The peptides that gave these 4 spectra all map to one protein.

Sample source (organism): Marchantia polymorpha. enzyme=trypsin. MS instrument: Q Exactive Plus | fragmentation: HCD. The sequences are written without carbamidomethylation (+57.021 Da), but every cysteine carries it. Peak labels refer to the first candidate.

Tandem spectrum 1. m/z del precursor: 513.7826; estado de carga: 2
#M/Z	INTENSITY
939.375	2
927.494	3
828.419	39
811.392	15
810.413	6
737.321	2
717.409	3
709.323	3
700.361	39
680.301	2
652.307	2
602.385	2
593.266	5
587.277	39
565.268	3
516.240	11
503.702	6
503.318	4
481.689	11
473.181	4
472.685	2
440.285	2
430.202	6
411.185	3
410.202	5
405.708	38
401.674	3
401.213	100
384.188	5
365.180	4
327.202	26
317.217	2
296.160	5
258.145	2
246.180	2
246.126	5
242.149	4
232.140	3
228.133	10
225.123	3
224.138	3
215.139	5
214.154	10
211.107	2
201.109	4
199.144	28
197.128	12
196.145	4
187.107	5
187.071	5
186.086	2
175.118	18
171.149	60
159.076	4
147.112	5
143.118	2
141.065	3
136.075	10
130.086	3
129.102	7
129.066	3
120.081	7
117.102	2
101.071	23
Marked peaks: 101.071 imm(Q) | 159.076 internal-AD-CO | 171.149 a2 | 175.118 y1 | 187.071 internal-AD | 199.144 b2 | 214.154 internal-QI-CO | 228.133 internal-VQ | 242.149 internal-QI | 327.202 b3 | 384.188 y3-NH3 | 401.213 y3 | 405.708 y7-H2O 2+ | 440.285 b4 | 516.240 y4 | 587.277 y5 | 700.361 y6 | 810.413 y7-H2O | 811.392 y7-NH3 | 828.419 y7 | 927.494 y8
Sequence: VVQIADPER
Confidence: confident
Other possibilities: none in contention

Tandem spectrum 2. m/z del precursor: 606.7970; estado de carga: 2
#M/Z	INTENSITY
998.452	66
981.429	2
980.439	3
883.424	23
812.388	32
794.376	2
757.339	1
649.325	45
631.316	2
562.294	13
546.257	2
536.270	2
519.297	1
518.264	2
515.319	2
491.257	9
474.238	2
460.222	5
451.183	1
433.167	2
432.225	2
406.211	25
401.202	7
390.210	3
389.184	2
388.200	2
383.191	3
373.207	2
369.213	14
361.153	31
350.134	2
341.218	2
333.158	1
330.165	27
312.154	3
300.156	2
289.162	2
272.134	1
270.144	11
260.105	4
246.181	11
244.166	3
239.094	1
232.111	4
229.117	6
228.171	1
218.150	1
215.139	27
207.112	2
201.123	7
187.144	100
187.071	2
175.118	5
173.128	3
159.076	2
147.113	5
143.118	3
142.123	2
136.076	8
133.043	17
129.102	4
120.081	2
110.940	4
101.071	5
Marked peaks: 136.076 imm(Y) | 159.076 internal-SA | 175.118 y1 | 187.071 internal-DA | 187.144 a2 | 201.123 internal-LD-CO | 215.139 b2 | 229.117 internal-LD | 272.134 y2-NH3 | 289.162 y2 | 300.156 internal-LDA | 312.154 b3-H2O | 330.165 b3 | 350.134 internal-DAY | 373.207 a4 | 383.191 b4-H2O | 390.210 y3 | 401.202 b4 | 491.257 y4 | 546.257 b5-H2O | 562.294 y5 | 631.316 y6-H2O | 649.325 y6 | 794.376 y7-H2O | 812.388 y7 | 883.424 y8 | 980.439 y9-H2O | 981.429 y9-NH3 | 998.452 y9
Sequence: TLDAYSATTNR
Confidence: confident
Other possibilities: none in contention

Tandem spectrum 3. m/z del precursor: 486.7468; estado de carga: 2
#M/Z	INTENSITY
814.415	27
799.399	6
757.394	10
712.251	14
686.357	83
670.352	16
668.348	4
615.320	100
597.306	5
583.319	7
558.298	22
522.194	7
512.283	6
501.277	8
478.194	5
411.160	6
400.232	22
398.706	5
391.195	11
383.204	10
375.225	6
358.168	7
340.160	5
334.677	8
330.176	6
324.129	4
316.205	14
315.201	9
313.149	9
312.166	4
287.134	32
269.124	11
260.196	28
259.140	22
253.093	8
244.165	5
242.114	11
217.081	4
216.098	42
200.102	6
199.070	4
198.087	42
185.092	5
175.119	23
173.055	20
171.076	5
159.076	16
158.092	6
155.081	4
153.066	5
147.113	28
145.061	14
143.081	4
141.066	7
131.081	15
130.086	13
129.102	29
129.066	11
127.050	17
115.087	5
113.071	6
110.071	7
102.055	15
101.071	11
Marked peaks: 101.071 imm(Q) | 115.087 internal-AA-CO | 127.050 internal-SG-H2O | 129.066 internal-GA | 131.081 a2 | 141.066 b2-H2O | 143.081 internal-AA | 145.061 internal-SG | 158.092 y1-NH3 | 159.076 b2 | 175.119 y1 | 198.087 b3-H2O | 200.102 internal-GAA | 216.098 b3 | 259.140 a4 | 269.124 b4-H2O | 287.134 b4 | 313.149 internal-GGTP | 330.176 a5 | 334.677 y7-H2O 2+ | 340.160 b5-H2O | 358.168 b5 | 383.204 y3-NH3 | 398.706 y9-H2O 2+ | 400.232 y3 | 501.277 y4 | 558.298 y5 | 597.306 y6-H2O | 615.320 y6 | 668.348 y7-H2O | 686.357 y7 | 757.394 y8 | 814.415 y9
Sequence: ASGAAGGTPQR
Confidence: confident
Other possibilities: none in contention
Looks chimeric with: GDESAHDLK [z=2] - 147.113 y1 | 173.055 b2 | 260.196 y2 | 375.225 y3 | 512.283 y4 | 583.319 y5 | 670.352 y6 | 712.251 b7 | 799.399 y7

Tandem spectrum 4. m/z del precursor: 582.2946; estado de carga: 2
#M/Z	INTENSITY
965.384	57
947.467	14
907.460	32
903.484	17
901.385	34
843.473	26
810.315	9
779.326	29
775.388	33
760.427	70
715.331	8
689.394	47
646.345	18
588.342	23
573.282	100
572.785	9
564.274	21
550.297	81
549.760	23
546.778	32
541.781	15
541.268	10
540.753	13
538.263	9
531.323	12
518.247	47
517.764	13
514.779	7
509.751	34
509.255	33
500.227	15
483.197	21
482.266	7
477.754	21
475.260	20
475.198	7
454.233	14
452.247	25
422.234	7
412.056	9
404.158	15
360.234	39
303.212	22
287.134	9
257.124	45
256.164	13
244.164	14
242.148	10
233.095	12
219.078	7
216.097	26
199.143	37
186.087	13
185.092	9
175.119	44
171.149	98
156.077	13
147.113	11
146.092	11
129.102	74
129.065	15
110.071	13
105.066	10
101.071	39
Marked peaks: 101.071 a2 | 129.065 b2 | 175.119 y1 | 257.124 b3 | 303.212 y2 | 360.234 y3 | 404.158 b4 | 422.234 y8-CH4SO 2+ | 454.233 y8 2+ | 475.198 b5 | 475.260 y4 | 509.255 y9-H2O 2+ | 509.751 y9-NH3 2+ | 514.779 y10-CH4SO 2+ | 538.263 y10-NH3 2+ | 546.778 y10 2+ | 550.297 precursor-CH4SO 2+ | 573.282 precursor-H2O 2+ | 588.342 y5 | 689.394 y6 | 760.427 y7 | 907.460 y8
Sequence: AGQM[+15.9949]ATLDGKR
Confidence: confident
Other possibilities: none in contention
Looks chimeric with: VVGEGGM[+15.9949]PGAHH [z=2] - 156.077 y1 | 199.143 b2 | 256.164 b3 | 518.247 y5 | 779.326 y8 | 965.384 y10

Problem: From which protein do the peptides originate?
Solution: Uncharacterized protein (AXG93_4225s1010, A0A176WRP2).